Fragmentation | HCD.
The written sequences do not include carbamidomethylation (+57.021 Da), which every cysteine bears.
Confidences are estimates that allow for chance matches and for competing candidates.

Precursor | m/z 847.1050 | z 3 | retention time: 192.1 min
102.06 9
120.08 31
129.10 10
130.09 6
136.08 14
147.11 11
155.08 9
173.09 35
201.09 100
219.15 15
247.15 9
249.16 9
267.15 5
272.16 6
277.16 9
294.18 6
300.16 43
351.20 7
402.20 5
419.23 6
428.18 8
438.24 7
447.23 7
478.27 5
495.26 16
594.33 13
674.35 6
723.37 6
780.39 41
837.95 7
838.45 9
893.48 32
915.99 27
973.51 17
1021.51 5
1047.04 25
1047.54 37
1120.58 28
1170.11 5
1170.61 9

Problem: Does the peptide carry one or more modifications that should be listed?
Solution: None to report.

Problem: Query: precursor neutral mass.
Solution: (m/z − 1.00728) × 3 = 2538.293 Da.

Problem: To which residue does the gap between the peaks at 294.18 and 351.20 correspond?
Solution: The peaks are 57.02 apart, matching glycine (G) with residue mass 57.02.

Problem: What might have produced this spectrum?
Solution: AEVFFDGVRVPSENVLGEVGSGFK 0.99

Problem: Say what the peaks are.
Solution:
  102.06 imm(E)
  120.08 imm(F)
  129.10 y1-H2O
  130.09 y1-NH3
  147.11 y1
  173.09 a2
  201.09 b2
  219.15 int VF-CO
  247.15 int VF
  272.16 a3
  277.16 y2-NH3
  294.18 y2
  300.16 b3
  351.20 y3
  419.23 a4
  428.18 int PSEN
  438.24 y4
  447.23 b4
  495.26 y5
  594.33 y6
  723.37 y7
  780.39 y8
  837.95 y16++
  838.45 y16++ 13C
  893.48 y9
  915.99 y18++
  1021.51 b9
  1047.04 y20++
  1047.54 y20++ 13C
  1120.58 b10
  1170.11 y22++
  1170.61 y22++ 13C

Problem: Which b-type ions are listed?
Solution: b2, b3, b4, b9 and b10.

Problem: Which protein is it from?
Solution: Very long-chain specific acyl-CoA dehydrogenase, mitochondrial (ACADVL, P49748), residues 308 to 331.